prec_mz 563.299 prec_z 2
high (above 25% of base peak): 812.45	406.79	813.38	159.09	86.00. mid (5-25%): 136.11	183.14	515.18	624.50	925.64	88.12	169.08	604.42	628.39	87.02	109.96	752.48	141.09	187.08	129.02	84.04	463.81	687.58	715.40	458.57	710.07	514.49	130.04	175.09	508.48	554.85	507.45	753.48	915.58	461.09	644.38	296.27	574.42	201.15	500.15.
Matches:
1) VTLPAEGEGPR, probability 0.99
Modifications: none; Chemical formula: C48H80N14O17; Explained intensity: 47%; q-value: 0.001; Measured neutral mass: 1124.583 Da; Order taken from the database: V1-T2, G7-P10
Fragment matches: 86.00 is imm. L/I, 175.09 is y(1), 183.14 is b(2)-H2O, 201.15 is b(2), 296.27 is b(3)-H2O, 406.79 is y(8)++, 515.18 is y(5), 644.38 is y(6), 715.40 is y(7), 812.45 is y(8), 813.38 is y(8) isotope, 925.64 is y(9)

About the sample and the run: The biological source of the sample is Toxoplasma gondii. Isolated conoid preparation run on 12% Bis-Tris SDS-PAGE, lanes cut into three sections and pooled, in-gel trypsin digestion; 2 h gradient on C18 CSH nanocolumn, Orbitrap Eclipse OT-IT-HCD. Enzymatic digestion was performed using trypsin. The spectra were recorded on Orbitrap Eclipse. Fragment tolerance: 0.5 m/z.